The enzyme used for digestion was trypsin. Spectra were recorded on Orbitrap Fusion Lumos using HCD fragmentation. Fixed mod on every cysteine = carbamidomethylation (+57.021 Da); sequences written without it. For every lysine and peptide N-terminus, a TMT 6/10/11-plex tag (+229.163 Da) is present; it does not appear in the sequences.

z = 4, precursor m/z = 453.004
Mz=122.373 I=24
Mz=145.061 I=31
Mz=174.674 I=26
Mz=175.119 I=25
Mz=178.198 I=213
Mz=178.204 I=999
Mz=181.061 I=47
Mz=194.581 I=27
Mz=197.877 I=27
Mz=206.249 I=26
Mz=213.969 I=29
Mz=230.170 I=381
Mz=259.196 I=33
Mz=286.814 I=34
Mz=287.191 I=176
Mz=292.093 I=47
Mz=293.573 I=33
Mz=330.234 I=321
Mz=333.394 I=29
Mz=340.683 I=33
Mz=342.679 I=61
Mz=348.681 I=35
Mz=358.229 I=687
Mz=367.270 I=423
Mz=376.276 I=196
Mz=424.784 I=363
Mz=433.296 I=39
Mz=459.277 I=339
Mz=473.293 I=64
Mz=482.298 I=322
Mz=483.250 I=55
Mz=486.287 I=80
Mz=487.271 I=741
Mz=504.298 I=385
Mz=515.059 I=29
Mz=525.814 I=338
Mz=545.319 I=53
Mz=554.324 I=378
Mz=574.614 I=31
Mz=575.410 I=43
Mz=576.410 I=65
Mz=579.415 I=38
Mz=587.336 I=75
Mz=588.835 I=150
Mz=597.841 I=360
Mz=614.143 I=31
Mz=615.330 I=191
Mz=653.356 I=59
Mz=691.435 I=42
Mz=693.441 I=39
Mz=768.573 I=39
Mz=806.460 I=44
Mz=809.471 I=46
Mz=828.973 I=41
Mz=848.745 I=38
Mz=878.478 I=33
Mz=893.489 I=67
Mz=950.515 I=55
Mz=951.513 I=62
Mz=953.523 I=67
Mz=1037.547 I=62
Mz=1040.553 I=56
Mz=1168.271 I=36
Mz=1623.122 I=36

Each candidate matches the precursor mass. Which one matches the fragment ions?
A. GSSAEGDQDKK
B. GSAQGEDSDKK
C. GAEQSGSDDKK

Candidate C, GAEQSGSDDKK.

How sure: very high
Annotated peaks: 487.27 is b_3, 358.23 is b_2, 367.27 is y_2^2+, 230.17 is intact tag, 554.32 is y_6^2+, 424.78 is y_3^2+, 597.84 is y_7^2+, 459.28 is a_3, 525.81 is y_5^2+, 482.30 is y_4^2+, 330.23 is a_2, 376.28 is y_1, 615.33 is b_4, 287.19 is b_1, 588.84 is y_7-H2O^2+, 587.34 is a_4, 473.29 is y_4-H2O^2+, 653.36 is y_8-NH3^2+, 545.32 is y_6-H2O^2+, 259.20 is a_1, 145.06 is SG internal